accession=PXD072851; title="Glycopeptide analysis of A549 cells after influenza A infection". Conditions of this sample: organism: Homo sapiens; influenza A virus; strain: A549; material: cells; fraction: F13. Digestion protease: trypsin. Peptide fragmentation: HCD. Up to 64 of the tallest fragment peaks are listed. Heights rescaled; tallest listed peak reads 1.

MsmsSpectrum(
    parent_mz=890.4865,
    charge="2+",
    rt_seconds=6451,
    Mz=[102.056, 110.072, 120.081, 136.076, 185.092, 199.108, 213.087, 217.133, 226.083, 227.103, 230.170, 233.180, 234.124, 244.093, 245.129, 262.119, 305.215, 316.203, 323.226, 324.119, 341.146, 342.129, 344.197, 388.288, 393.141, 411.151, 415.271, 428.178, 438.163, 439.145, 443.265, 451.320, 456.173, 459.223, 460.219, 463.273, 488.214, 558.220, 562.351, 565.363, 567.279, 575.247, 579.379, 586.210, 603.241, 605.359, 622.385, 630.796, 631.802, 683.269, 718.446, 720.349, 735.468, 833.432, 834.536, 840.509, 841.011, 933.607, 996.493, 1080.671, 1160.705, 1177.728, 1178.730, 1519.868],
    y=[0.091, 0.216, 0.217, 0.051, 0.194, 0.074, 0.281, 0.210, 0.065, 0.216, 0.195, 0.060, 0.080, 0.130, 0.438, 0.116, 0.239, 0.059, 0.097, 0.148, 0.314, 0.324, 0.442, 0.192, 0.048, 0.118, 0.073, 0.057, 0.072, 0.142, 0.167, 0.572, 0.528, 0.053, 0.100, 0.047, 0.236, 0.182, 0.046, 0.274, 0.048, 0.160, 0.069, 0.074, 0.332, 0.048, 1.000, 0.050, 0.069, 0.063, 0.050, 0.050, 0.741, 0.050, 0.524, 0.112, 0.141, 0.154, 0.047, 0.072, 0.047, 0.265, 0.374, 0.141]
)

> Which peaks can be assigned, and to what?
mz,ion
451.320,y1+
565.363,y2+
622.385,y3+
735.468,y4+
834.536,y5+
933.607,y6+
1080.671,y7+
1177.728,y8+
213.087,b2+
342.129,b3+
456.173,b4+
603.241,b5+
605.359,y3-NH3+
718.446,y4-NH3+
1160.705,y8-NH3+
324.119,b3-H2O+
438.163,b4-H2O+
439.145,b4-NH3+
586.210,b5-NH3+
683.269,b6-NH3+
185.092,a2+
428.178,a4+
575.247,a5+
199.108,int. PE-CO
217.133,int. FP-CO
226.083,int. EN-H2O
227.103,int. PE
234.124,int. NF-CO
244.093,int. EN
245.129,int. FP
262.119,int. NF
341.146,int. PEN
344.197,int. PFV
443.265,int. PFVV
488.214,int. PENF
102.056,imm(E)
120.081,imm(F)
305.215,cleaved tag
1178.730,y8+ M+1

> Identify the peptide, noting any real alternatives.
DPENFPFVVLGNK(+304.21) (99%)

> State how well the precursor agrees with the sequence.
The m/z should be 890.4837 in theory, so the error is +3.2 ppm.